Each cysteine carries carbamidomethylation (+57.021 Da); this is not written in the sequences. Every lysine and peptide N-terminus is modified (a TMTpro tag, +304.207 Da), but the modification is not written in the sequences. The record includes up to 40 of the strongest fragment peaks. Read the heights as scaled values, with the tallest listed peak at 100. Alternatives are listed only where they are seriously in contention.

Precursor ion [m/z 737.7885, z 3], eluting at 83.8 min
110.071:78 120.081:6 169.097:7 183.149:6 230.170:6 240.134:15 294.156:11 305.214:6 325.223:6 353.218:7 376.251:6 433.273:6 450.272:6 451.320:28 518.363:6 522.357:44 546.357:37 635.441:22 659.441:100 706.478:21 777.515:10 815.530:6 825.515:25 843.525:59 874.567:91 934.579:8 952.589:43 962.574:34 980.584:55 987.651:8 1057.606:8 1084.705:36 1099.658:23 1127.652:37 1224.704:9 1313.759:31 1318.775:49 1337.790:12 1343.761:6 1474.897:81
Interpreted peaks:
m/z 659.44: b4+
m/z 874.57: y6+
m/z 110.07: H immonium
m/z 843.53: b6+
m/z 980.58: b7+
m/z 522.36: y2+
m/z 952.59: a7+
m/z 546.36: b3+
m/z 1127.65: b8+
m/z 1084.71: y8+
m/z 962.57: b7-H2O+
m/z 451.32: y1+
m/z 825.52: b6-H2O+
m/z 1099.66: a8+
m/z 635.44: y3+
m/z 706.48: y4+
m/z 240.13: internal PAA
m/z 1337.79: b10+
m/z 777.52: y5+
m/z 1224.70: b9+
m/z 987.65: y7+
m/z 169.10: internal PA
m/z 353.22: internal LPAA
m/z 305.21: whole tag
m/z 815.53: a6+
m/z 518.36: a3+
m/z 433.27: b2+
m/z 376.25: b1+
m/z 450.27: internal PLPAA
m/z 120.08: F immonium
Proposed sequence: AGILPSHFPLPAAIAK
Confidence: confident
Could also be: none in contention
Mods: only the fixed ones
Elemental formula: C93[13C]14H173N21[15N]4O24
Calculated monoisotopic mass: 2210.3436 Da
Precursor error: +0.0 ppm
Matched intensity: 80%
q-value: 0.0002
Precursor neutral mass: 2210.344 Da
Stretches of unproven order: P5-S6

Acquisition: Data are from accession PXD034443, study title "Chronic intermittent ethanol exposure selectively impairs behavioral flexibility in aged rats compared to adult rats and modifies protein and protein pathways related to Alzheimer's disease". Organism(s): Rattus norvegicus. Conditions of this sample: material: hippocampus; time: young adult (8 weeks old at start); tmt mix: ethanol gavage and water gavage rats; fraction: 24. enzyme=trypsin. Spectra from Q Exactive HF.